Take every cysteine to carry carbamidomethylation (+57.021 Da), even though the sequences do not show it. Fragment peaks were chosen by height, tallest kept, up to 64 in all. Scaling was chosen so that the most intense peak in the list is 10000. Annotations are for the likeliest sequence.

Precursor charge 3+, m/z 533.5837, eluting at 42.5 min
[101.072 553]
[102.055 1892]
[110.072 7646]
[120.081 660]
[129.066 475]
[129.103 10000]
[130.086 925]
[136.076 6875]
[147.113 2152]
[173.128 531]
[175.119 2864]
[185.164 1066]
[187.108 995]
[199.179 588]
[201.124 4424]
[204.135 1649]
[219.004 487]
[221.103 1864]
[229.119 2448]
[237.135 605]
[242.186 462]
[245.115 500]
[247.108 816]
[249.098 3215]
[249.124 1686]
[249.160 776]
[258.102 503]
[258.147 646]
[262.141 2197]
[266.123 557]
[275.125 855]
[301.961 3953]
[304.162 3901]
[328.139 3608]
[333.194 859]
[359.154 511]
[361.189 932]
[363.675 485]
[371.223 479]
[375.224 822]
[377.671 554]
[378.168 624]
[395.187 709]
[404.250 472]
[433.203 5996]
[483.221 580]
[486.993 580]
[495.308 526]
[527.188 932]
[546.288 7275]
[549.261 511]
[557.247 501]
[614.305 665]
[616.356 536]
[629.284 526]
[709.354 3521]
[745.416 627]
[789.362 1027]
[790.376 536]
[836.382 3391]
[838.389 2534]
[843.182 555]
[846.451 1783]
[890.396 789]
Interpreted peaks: [(175.119, "y(1) +R"), (304.162, "y(2) +E"), (433.203, "y(3) +E"), (546.288, "y(4) +I"), (709.354, "y(5) +Y"), (838.389, "y(6) +E"), (557.247, "y(8)^2+ +QM[Oxidation]"), (242.186, "b(2) +LK"), (371.223, "b(3) +E"), (614.305, "b(5) +DQ"), (890.396, "b(7) +M[Oxidation]E"), (101.072, "imm(Q)"), (102.055, "imm(E)"), (136.076, "imm(Y)")]
Putative peptide: LKEDQM[Oxidation]EYIEER
ID confidence: 0.50
Competing matches: LKEDQM[Oxidation]EYLEER (prob. 0.50)
Mass alone cannot separate the I and L versions.
Measured neutral mass: 1597.729 Da

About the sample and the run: Origin (species): Arabidopsis thaliana. Conditions of this sample: strain: Columbia-0; genotype: wild type. The protease used was trypsin. Instrument = Q Exactive HF; fragmentation = HCD.